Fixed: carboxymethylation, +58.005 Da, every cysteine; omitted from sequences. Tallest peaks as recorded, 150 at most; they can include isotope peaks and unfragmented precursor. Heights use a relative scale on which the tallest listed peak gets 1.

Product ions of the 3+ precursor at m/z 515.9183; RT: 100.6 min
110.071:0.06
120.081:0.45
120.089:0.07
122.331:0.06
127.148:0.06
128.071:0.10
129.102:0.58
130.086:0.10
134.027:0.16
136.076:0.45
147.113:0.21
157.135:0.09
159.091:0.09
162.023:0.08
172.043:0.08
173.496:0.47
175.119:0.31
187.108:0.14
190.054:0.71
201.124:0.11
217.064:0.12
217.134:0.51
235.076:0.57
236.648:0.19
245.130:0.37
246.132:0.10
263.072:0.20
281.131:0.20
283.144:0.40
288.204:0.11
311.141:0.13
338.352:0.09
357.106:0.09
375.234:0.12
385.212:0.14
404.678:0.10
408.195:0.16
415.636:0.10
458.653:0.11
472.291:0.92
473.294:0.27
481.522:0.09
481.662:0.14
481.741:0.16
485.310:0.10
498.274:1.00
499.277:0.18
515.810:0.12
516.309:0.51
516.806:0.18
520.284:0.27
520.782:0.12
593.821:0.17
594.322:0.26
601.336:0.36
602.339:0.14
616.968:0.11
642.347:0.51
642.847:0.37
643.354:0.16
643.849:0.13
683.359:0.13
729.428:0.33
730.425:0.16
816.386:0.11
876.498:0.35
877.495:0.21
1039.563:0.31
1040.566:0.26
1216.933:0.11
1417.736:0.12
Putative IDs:
- CTPFYFKEPSLR [99%]
Modifications: only the fixed ones
Molecular formula: C72H104N16O20S
Error: -0.2 ppm
Cleavages seen: 10 of 11
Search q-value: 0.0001
Protein: Shugoshin 2 (SGO2, Q562F6)
Taxon: Homo sapiens
Measured neutral mass: 1544.733 Da
Order not shown by the fragments: C1-T2
Fragment matches: 175.119 = y1, 288.204 = y2, 375.234 = y3, 472.291 = y4, 236.648 = y4++, 601.336 = y5, 729.428 = y6, 876.498 = y7, 1039.563 = y8, 520.284 = y8++, 593.821 = y9++, 642.347 = y10++, 263.072 = b2, 134.027 = a1, 235.076 = a2, 201.124 = int(SL), 217.134 = int(PF-CO), 245.130 = int(PF), 283.144 = int(FY-CO), 311.141 = int(FY), 408.195 = int(PFY), 683.359 = int(PFYFK), 120.081 = immonium F, 136.076 = immonium Y, 246.132 = int(PF) iso1, 473.294 = y4 iso1, 520.782 = y8++ iso1, 602.339 = y5 iso1, 642.847 = y10++ iso1, 643.354 = y10++ iso2, 730.425 = y6 iso1, 877.495 = y7 iso1, 1040.566 = y8 iso1

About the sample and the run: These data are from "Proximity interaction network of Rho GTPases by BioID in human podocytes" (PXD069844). Sample source (organism): Homo sapiens. The sample: material: immortalized podocytes, streptavidin pulldown; treatment: BioID bait Cdc42; genotype: wild type. Digested with trypsin. Measured on Orbitrap Fusion.